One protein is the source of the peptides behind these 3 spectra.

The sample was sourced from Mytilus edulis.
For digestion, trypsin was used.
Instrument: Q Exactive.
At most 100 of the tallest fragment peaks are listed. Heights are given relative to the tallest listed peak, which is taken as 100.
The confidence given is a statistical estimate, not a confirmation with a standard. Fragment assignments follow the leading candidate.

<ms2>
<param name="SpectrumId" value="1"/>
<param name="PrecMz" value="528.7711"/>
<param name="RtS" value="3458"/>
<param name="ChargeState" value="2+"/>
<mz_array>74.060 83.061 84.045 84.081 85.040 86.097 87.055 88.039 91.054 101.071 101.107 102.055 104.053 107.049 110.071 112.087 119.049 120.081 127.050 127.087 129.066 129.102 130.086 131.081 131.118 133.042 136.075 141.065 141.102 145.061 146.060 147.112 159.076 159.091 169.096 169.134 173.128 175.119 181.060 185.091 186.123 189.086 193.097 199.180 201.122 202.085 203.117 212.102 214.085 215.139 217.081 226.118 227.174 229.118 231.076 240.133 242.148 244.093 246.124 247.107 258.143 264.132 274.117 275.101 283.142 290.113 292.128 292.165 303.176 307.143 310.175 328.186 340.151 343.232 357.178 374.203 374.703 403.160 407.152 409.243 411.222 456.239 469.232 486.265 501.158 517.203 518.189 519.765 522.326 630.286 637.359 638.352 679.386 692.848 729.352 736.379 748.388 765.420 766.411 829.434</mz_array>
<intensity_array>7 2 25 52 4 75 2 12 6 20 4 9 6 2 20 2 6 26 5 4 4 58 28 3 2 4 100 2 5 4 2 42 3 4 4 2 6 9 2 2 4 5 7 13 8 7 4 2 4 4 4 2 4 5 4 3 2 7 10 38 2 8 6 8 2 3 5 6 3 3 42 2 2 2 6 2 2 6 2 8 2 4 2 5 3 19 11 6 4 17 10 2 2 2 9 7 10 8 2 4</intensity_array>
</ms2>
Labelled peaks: 147.112 y1+ | 310.175 y2+ | 409.243 y3+ | 522.326 y4+ | 637.359 y5+ | 765.420 y6+ | 292.128 b2+ | 129.102 y1-H2O+ | 130.086 y1-NH3+ | 292.165 y2-H2O+ | 748.388 y6-NH3+ | 374.203 y6-H2O++ | 274.117 b2-H2O+ | 275.101 b2-NH3+ | 403.160 b3-NH3+ | 517.203 b4-H2O+ | 518.189 b4-NH3+ | 630.286 b5-H2O+ | 729.352 b6-H2O+ | 101.071 a1+ | 264.132 a2+ | 519.765 precursor-H2O++ | 201.122 internal DL-CO | 229.118 internal DL | 244.093 internal QD | 328.186 internal DLV | 357.178 internal QDL | 407.152 internal YQD | 84.045 imm. Q-NH3 | 84.081 imm. K-NH3 | 86.097 imm. L/I | 88.039 imm. D | 101.107 imm. K | 136.075 imm. Y
Proposed peptide: QYQDLVYK
How sure: confident

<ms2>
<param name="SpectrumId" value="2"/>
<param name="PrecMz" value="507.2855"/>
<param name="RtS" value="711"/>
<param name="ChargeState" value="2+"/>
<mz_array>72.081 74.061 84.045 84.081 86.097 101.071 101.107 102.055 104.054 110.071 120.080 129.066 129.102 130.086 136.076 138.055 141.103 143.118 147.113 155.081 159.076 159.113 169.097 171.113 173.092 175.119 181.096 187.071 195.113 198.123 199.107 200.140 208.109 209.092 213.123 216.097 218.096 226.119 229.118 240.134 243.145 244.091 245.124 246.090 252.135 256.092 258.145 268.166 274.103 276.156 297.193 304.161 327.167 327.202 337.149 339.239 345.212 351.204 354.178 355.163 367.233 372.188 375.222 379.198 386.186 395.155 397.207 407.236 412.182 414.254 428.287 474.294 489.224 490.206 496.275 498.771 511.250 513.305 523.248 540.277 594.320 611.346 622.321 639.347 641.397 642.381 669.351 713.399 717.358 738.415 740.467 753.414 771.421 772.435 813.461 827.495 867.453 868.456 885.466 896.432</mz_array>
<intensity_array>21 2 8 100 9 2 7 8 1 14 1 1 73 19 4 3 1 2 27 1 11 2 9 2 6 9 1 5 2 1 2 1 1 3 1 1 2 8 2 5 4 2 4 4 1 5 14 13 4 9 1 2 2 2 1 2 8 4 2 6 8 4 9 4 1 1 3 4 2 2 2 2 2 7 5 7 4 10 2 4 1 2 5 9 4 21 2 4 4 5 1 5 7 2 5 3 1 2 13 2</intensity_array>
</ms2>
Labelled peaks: 147.113 y1+ | 276.156 y2+ | 375.222 y3+ | 474.294 y4+ | 642.381 y6+ | 771.421 y7+ | 885.466 y8+ | 243.145 b2+ | 372.188 b3+ | 540.277 b5+ | 639.347 b6+ | 738.415 b7+ | 867.453 b8+ | 129.102 y1-H2O+ | 130.086 y1-NH3+ | 258.145 y2-H2O+ | 753.414 y7-H2O+ | 226.119 b2-NH3+ | 354.178 b3-H2O+ | 355.163 b3-NH3+ | 523.248 b5-NH3+ | 622.321 b6-NH3+ | 101.107 a1+ | 611.346 a6+ | 498.771 precursor-NH3++ | 268.166 internal PAV | 367.233 internal PAVV | 397.207 internal EPAV | 412.182 internal NEPA | 496.275 internal PAVVE | 72.081 imm. V | 84.045 imm. E-H2O | 84.081 imm. K-NH3 | 102.055 imm. E
Proposed peptide: KNEPAVVEK
How sure: confident

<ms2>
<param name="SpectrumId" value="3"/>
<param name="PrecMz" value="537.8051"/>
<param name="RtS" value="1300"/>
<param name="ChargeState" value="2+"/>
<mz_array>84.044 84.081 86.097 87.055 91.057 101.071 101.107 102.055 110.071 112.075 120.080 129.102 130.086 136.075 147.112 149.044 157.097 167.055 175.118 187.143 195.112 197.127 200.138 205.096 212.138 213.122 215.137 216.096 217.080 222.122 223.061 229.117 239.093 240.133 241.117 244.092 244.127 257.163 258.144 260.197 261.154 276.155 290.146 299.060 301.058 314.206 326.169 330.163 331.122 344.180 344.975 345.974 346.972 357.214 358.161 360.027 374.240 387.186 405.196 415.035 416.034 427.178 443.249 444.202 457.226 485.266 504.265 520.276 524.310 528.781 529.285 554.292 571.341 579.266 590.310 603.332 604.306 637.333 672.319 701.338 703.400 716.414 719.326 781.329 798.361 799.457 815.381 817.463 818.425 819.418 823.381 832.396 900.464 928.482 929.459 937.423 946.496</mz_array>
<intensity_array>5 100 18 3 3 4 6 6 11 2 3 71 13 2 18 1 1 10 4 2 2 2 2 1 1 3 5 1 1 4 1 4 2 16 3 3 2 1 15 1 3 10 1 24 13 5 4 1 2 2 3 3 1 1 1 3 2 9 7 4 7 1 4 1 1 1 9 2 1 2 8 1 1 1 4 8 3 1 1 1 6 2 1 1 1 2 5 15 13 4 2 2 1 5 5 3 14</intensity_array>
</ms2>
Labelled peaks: 147.112 y1+ | 276.155 y2+ | 405.196 y3+ | 504.265 y4+ | 603.332 y5+ | 716.414 y6+ | 817.463 y7+ | 258.144 b2+ | 571.341 b5+ | 799.457 b7+ | 129.102 y1-H2O+ | 130.086 y1-NH3+ | 387.186 y3-H2O+ | 240.133 b2-H2O+ | 241.117 b2-NH3+ | 101.107 a1+ | 529.285 precursor-NH3++ | 314.206 internal TIV | 326.169 internal ETI-H2O | 344.180 internal ETI | 358.161 internal VEE | 443.249 internal ETIV | 457.226 internal VVEE | 84.044 imm. E-H2O | 84.081 imm. K-NH3 | 86.097 imm. L/I | 102.055 imm. E
Proposed peptide: KETIVVEEK
How sure: confident
Probably mixed in: KQDLSENIK, 2+, precursor 537.79. Ions: 260.197 y2+ | 374.240 y3+ | 485.266 b4+ | 590.310 y5+ | 703.400 y6+ | 815.381 b7+ | 818.425 y7+

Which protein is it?
SLK (MEDL_49682, A0A8S3U181).